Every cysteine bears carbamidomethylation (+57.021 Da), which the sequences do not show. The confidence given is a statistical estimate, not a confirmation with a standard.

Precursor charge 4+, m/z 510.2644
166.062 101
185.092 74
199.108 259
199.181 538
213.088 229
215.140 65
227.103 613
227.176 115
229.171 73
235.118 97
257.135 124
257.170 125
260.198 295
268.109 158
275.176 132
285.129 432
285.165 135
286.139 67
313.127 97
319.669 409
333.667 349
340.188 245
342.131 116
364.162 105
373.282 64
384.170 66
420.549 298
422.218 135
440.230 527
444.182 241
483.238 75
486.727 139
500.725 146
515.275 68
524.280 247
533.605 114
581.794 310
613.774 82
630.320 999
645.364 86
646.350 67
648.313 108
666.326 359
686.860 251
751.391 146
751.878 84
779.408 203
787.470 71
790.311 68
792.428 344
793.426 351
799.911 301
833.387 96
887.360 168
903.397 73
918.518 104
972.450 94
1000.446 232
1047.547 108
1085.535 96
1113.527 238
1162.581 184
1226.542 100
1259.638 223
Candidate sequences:
* (ac)-LFHPELPDEMEREILK	likely, 65%
Measured neutral mass: 2037.028 Da
Peak labels: 185.092 = internal PD-CO | 199.108 = internal PE-CO | 199.181 = internal IL-CO | 213.088 = internal PD | 227.103 = internal PE | 227.176 = internal IL | 235.118 = internal HP | 260.198 = y2 | 275.176 = a2 | 333.667 = b5 2+ | 340.188 = internal PEL | 342.131 = internal PDE | 364.162 = internal HPE | 373.282 = y3 | 420.549 = y10 3+ | 422.218 = b3-H2O | 440.230 = b3 | 515.275 = y8-H2O 2+ | 524.280 = y8 2+ | 533.605 = y13 3+ | 581.794 = y9 2+ | 630.320 = y10 2+ | 648.313 = b5-H2O | 666.326 = b5 | 686.860 = y11 2+ | 751.391 = y12 2+ | 779.408 = b6 | 787.470 = y6 | 799.911 = y13 2+ | 833.387 = b13 2+ | 918.518 = y7 | 1047.547 = y8 | 1162.581 = y9 | 1259.638 = y10

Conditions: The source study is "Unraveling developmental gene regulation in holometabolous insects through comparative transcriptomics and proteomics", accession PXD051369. The material is from Bombyx mori. Conditions of this sample: material: whole animal; time: pupa, day 3 post-pupation; stage: pupa. Proteolytic enzyme: trypsin. Spectra from Orbitrap Exploris 480, fragmentation method HCD.